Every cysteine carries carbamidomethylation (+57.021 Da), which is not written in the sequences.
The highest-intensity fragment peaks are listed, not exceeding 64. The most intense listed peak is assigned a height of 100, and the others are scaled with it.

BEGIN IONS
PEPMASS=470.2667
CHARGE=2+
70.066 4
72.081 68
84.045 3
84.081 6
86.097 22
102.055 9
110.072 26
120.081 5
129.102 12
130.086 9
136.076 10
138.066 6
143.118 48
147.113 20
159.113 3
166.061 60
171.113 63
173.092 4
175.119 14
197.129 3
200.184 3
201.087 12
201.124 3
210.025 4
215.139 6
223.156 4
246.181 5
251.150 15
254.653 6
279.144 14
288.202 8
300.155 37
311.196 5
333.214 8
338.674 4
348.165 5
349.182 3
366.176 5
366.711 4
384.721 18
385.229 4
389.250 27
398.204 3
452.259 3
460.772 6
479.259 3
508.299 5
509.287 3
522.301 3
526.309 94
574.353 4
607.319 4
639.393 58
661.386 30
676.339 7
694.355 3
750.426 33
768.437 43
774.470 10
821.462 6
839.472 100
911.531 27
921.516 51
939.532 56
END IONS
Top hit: (fo)-HLSLQSVK
Estimated confidence: 85%
Could also be: nothing close
Elemental formula: C41H70N12O13; Mass error: +0.3 ppm; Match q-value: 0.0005; Precursor neutral mass: 938.519 Da
Annotated peaks:
imm(V) 72.081
imm(Q-NH3) 84.045
imm(K-NH3) 84.081
imm(L/I) 86.097
imm(H) 110.072
y1-H2O 129.102
y1-NH3 130.086
a1 138.066
y1 147.113
b1 166.061
y2 246.181
a2 251.150
b2 279.144
y3 333.214
b6-H2O^2 338.674
b3-H2O 348.165
b3 366.176
b4 479.259
y5 574.353
b5 607.319
y6 661.386
b6-H2O 676.339
b6 694.355
y7 774.470

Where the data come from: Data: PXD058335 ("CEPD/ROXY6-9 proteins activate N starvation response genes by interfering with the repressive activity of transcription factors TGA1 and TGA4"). Taxonomy: Arabidopsis thaliana. Conditions of this sample: strain: Col-0; material: root; treatment: biotin 150 µM, 1 h; extract: streptavidin pull-down of biotinylated proteins. The enzyme used for digestion was trypsin. MS used: Q Exactive HF. Note that fragments of known charge are reported as if singly charged.